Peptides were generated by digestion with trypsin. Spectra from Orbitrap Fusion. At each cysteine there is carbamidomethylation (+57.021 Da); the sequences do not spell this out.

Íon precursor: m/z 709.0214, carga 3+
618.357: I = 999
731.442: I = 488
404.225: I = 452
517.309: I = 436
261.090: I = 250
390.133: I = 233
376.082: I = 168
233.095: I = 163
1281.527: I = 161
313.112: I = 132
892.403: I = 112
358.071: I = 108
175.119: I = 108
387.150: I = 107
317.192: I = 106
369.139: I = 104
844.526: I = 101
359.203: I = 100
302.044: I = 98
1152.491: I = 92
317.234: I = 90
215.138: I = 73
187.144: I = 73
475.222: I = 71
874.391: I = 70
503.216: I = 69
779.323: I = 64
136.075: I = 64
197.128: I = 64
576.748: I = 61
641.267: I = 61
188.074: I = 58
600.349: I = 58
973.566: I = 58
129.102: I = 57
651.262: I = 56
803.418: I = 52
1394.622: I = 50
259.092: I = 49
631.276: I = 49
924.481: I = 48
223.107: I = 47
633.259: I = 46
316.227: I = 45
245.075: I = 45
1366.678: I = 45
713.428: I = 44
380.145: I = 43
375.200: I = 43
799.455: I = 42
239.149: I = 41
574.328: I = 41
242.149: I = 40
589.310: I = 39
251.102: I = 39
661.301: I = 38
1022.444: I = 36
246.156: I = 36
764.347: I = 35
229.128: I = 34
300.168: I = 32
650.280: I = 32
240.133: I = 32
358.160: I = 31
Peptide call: MEEIQKDYDELLTLSAAR
Conf.: 99%
Monoisotopic mass: 2124.0409 Da
Precursor mass error: +0.7 ppm
Matched intensity: 72%
Measured neutral mass: 2124.042 Da
Identified fragments:
618.357: I = 999 y6
731.442: I = 488 y7
404.225: I = 452 y4
517.309: I = 436 y5
261.090: I = 250 b2
390.133: I = 233 b3
376.082: I = 168 none
233.095: I = 163 a2
1281.527: I = 161 b10
313.112: I = 132 none
892.403: I = 112 none
358.071: I = 108 none
175.119: I = 108 y1
387.150: I = 107 none
317.192: I = 106 y3
369.139: I = 104 none
844.526: I = 101 y8
359.203: I = 100 none
302.044: I = 98 none
1152.491: I = 92 b9
317.234: I = 90 none
215.138: I = 73 internal LT
187.144: I = 73 internal LT-CO
475.222: I = 71 a4
874.391: I = 70 b7
503.216: I = 69 b4
779.323: I = 64 none
136.075: I = 64 immonium Y
197.128: I = 64 internal LT-H2O
576.748: I = 61 b9++
641.267: I = 61 b10++
188.074: I = 58 none
600.349: I = 58 y6-H2O
973.566: I = 58 y9
129.102: I = 57 none
651.262: I = 56 none
803.418: I = 52 none
1394.622: I = 50 b11
259.092: I = 49 internal EE
631.276: I = 49 b5
924.481: I = 48 y16-NH3++
223.107: I = 47 none
633.259: I = 46 none
316.227: I = 45 none
245.075: I = 45 internal DE
1366.678: I = 45 y12
713.428: I = 44 y7-H2O
380.145: I = 43 none
375.200: I = 43 none
799.455: I = 42 none
239.149: I = 41 none
574.328: I = 41 none
242.149: I = 40 internal IQ
589.310: I = 39 none
251.102: I = 39 none
661.301: I = 38 none
1022.444: I = 36 none
246.156: I = 36 y2
764.347: I = 35 none
229.128: I = 34 y2-NH3
300.168: I = 32 y3-NH3
650.280: I = 32 none
240.133: I = 32 none
358.160: I = 31 internal DEL